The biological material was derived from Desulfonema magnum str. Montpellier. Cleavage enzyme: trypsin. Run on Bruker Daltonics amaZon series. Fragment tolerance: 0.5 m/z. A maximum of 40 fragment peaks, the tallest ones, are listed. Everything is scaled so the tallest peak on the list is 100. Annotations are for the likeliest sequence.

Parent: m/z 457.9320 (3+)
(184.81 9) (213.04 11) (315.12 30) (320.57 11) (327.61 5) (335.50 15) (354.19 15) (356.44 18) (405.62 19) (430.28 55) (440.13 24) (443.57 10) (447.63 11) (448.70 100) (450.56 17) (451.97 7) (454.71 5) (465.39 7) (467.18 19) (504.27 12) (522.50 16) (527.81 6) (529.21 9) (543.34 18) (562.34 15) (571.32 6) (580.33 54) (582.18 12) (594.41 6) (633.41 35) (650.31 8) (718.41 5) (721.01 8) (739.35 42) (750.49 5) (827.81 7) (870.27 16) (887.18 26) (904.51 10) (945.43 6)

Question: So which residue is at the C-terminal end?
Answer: The residue is lysine (K).

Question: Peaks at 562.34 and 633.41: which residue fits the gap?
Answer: A residue mass of 71.04, that of alanine (A), matches the observed gap of 71.07.

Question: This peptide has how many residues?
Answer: 13 residues.

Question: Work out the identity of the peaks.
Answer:
- y5, 562.34
- y6 +A, 633.41
- y11++, 580.33
- b2 +LV, 213.04
- b5 +DKS, 543.34
- b6++ +P, 320.57
- b7 +V, 739.35
- b8++ +A, 405.62
- y11-H2O++, 571.32
- precursor-H2O+++, 451.97

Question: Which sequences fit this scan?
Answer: LVDKSPVAVQMGK [almost certain]

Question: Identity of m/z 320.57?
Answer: The peak at m/z 320.57 is assigned to b6++, which represents the first 6 residues (LVDKSP), charge 2+.

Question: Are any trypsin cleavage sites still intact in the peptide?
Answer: missed=1; after K4.

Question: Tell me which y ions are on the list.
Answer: y5, y6 and y11.